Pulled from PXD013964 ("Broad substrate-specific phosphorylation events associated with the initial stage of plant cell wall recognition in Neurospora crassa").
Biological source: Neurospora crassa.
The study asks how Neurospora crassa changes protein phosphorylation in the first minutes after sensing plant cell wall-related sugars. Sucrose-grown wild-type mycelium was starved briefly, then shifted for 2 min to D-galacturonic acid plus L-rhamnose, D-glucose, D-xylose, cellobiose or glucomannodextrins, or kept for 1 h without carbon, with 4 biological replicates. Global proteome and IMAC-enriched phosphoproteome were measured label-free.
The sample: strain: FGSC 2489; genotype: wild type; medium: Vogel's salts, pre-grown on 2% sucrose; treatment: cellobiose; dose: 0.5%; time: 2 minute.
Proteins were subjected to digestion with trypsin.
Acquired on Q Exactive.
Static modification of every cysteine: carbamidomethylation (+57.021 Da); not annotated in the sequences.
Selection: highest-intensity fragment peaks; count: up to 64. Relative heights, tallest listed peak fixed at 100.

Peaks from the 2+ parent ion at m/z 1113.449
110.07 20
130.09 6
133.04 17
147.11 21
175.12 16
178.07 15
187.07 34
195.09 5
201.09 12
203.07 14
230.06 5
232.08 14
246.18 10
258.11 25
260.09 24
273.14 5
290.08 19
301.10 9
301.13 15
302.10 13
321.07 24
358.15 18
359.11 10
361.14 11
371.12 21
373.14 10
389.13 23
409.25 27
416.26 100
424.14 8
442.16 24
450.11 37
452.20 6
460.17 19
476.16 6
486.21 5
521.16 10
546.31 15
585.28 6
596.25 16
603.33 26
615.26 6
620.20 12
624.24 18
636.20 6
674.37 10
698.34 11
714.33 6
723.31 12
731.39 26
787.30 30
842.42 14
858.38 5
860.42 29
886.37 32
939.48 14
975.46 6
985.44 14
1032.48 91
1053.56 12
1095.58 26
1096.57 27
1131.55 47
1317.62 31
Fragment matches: 147.11 (y1+); 246.18 (y2+); 409.25 (y3+); 546.31 (y4+); 603.33 (y5+); 674.37 (y6+); 731.39 (y7+); 860.42 (y8+); 975.46 (y9+); 1032.48 (y10+); 1131.55 (y11+); 1317.62 (y12+); 203.07 (b2+); 260.09 (b3+); 389.13 (b4+); 460.17 (b5+); 620.20 (b6+); 130.09 (y1-NH3+); 842.42 (y8-H2O+); 371.12 (b4-H2O+); 442.16 (b5-H2O+); 361.14 (a4+); 187.07 (internal-GE); 195.09 (internal-GH); 201.09 (internal-EA); 232.08 (internal-AC); 258.11 (internal-GEA); 273.14 (internal-HY-CO); 290.08 (internal-CE); 301.13 (internal-HY); 302.10 (internal-DGE); 321.07 (internal-CC); 358.15 (internal-GHY); 373.14 (internal-DGEA); 450.11 (internal-CCE); 476.16 (internal-CEW); 636.20 (internal-CCEW); 110.07 (immonium H); 133.04 (immonium C(cam))
Top candidate: SDGEACCEWVGDEGAGHYVK
Estimated probability: 0.99
Mods: only the fixed ones | Explained intensity: 65% | Backbone bonds with an ion: 17 of 19 | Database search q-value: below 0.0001 | Protein's organism: Neurospora crassa | Observed mass: 2224.883 Da